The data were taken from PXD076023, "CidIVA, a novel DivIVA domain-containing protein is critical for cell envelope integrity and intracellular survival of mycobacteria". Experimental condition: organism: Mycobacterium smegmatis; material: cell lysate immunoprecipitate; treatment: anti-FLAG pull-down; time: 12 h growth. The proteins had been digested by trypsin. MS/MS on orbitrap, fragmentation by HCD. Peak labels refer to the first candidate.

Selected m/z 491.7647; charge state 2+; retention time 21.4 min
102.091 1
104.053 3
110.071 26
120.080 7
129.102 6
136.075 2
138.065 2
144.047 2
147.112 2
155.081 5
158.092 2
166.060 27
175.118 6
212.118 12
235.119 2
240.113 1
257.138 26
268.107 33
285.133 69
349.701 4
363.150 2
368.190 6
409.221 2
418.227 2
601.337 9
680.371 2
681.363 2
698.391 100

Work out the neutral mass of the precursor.
Result 981.515 Da; calc: (m/z − 1.00728) × 2.

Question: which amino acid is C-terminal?
Arginine [R].

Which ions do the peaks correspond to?
imm(H) = 110.071, imm(F) = 120.080, int(PG) = 155.081, y1-NH3 = 158.092, y1 = 175.118, int(HP) = 235.119, a2 = 257.138, b2 = 285.133, y7²⁺ = 349.701, int(PGVN) = 368.190, y8²⁺ = 418.227, y6 = 601.337, y7-NH3 = 681.363, y7 = 698.391

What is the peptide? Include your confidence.
FHPGVNVGR
Certainty: secure